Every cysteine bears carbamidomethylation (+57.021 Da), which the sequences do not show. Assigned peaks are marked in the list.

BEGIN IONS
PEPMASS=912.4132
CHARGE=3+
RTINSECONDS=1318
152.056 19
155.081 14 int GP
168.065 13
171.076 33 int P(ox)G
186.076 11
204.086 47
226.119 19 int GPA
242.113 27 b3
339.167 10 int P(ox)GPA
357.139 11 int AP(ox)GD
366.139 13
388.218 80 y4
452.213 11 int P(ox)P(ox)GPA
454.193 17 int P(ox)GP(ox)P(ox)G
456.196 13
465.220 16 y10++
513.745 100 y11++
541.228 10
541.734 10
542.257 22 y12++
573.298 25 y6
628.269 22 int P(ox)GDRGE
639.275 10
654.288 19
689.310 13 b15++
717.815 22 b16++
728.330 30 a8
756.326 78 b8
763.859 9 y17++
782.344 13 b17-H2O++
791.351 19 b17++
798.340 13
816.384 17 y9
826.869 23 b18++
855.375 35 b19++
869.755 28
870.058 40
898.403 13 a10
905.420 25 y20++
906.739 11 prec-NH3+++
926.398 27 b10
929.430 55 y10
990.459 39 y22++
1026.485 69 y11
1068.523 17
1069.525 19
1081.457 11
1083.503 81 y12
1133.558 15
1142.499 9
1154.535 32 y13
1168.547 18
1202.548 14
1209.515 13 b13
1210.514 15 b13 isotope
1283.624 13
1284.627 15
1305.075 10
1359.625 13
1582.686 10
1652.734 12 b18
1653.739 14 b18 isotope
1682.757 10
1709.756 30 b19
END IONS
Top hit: GAP(ox)GDRGEP(ox)GP(ox)P(ox)GPAGFAGPP(ox)GADGQP(ox)GAK
Est. probability: 0.35
Other candidates: none of these 0.65

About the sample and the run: The proteins underwent trypsin digestion. Fragmentation = HCD.